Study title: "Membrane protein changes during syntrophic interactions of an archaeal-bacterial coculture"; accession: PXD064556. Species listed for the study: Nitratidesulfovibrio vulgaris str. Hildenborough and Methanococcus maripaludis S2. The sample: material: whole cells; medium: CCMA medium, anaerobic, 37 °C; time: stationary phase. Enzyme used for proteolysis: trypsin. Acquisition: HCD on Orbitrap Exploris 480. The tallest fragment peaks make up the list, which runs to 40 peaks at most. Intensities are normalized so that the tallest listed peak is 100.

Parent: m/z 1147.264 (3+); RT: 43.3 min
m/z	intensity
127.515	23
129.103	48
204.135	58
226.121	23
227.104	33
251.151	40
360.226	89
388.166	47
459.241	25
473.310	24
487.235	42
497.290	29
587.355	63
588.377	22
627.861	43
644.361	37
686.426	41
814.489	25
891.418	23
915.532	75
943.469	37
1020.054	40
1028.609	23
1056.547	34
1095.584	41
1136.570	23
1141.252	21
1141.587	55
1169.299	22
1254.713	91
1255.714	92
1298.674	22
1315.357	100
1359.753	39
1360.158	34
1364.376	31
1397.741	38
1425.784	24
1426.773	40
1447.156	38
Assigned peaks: p-NH3^3 1141.587; y18^2 1020.054; y12 1397.741; y8 943.469; y9 1056.547; y11 1298.674; p-H2O^3 1141.252
Likeliest peptide: IENTSELEKELDGLKIDDVEIIFKESGGYR (about even)